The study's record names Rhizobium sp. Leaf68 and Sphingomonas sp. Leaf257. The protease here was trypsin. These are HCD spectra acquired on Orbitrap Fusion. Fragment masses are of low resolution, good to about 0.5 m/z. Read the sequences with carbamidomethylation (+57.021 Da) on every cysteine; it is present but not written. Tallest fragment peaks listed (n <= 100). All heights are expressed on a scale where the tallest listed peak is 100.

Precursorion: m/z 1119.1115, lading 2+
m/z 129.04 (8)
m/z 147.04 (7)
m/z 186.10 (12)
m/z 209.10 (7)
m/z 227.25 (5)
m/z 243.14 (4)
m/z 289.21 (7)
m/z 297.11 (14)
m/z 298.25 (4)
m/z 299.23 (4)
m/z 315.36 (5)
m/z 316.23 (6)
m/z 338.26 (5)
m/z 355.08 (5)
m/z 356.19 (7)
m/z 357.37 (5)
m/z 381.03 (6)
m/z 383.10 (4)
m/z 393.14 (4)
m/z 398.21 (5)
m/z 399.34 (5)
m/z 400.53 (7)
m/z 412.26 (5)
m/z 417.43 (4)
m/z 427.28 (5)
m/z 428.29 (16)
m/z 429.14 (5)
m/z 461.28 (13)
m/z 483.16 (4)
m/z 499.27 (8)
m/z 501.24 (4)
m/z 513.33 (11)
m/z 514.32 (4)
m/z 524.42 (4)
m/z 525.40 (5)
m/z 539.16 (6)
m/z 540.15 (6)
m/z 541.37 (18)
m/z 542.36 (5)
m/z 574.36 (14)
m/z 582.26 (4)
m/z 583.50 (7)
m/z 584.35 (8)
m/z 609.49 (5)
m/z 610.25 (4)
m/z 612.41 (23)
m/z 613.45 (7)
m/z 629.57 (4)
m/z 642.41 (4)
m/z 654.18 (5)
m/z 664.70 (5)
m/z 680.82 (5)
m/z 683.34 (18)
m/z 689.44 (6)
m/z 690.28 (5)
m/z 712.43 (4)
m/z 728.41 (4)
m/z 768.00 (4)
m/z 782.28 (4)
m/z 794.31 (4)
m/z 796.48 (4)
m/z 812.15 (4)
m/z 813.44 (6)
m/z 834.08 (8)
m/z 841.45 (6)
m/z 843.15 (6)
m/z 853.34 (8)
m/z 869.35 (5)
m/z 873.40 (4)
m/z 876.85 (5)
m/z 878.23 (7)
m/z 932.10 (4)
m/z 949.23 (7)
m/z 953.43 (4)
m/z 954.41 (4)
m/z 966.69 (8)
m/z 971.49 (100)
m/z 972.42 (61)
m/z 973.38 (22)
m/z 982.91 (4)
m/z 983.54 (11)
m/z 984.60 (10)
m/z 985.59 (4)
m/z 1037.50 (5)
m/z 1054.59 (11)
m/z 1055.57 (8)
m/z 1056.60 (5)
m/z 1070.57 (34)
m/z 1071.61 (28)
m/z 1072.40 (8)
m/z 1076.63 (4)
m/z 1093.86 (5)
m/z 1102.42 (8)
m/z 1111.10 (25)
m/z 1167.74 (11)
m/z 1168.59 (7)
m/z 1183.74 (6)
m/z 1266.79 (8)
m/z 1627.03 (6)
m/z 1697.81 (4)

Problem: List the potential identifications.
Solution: GKEILANSGLAIVPANDLGDAAK
Estimated probability: 0.99
Other contenders: none close

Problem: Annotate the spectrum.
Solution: 971.49 is y10+, 972.42 is y10+ M+1, 1070.57 is y11+, 1071.61 is y11+ M+1, 612.41 is b6+, 541.37 is b5+, 428.29 is b4+, 574.36 is y6+, 297.11 is b3-H2O+, 461.28 is y5+, 186.10 is b2+, 983.54 is b10+, 1054.59 is b11+, 513.33 is a5+, 1167.74 is b12+, 129.04 is y1-H2O+, 1055.57 is b11+ M+1, 1266.79 is b13+, 853.34 is b9-NH3+, 613.45 is b6+ M+1, 1168.59 is b12+ M+1, 147.04 is y1+, 289.21 is y3+, 813.44 is b8+, 689.44 is y7+, 1183.74 is y12+, 429.14 is b4+ M+1, 542.36 is b5+ M+1, 1037.50 is b11-NH3+, 796.48 is b8-NH3+, 524.42 is b5-NH3+, 954.41 is y10-NH3+

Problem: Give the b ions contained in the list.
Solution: b2, b4, b5, b6, b8, b10, b11, b12 and b13.

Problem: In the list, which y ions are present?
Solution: y1, y3, y5, y6, y7, y10, y11 and y12.